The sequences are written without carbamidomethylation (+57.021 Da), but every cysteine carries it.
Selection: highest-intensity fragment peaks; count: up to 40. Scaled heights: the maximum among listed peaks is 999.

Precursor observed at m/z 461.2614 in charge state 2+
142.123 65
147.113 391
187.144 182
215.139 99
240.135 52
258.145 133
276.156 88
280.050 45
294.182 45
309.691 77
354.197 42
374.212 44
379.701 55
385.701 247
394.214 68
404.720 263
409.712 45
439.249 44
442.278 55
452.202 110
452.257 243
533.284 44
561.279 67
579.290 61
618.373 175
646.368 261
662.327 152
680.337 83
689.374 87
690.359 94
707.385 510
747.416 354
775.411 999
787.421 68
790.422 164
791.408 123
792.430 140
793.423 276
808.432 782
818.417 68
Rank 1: LTARGFEK (confident)
PTMs: none | Calculated monoisotopic mass: 920.5080 Da | Cleavages seen: 5 of 7 | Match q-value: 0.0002 | Protein's organism: Homo sapiens | Precursor neutral mass: 920.508 Da
Assigned peaks:
- b7, 775.411
- y7, 808.432
- y6, 707.385
- y1, 147.113
- a7, 747.416
- y7^2, 404.720
- b6, 646.368
- precursor-H2O^2, 452.257
- a2, 187.144
- a6, 618.373
- y7-H2O, 790.422
- y2-H2O, 258.145
- y7-NH3, 791.408
- b2, 215.139
- y6-NH3, 690.359
- y2, 276.156
- y6-H2O, 689.374
- b4, 442.278
- y6^2, 354.197

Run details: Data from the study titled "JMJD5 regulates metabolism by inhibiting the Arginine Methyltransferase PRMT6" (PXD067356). The study's record names Homo sapiens and Mus musculus. The sample: genotype: JMJD5 catalytically dead mutant. The protease used was trypsin. Setup: Orbitrap Fusion Lumos, HCD.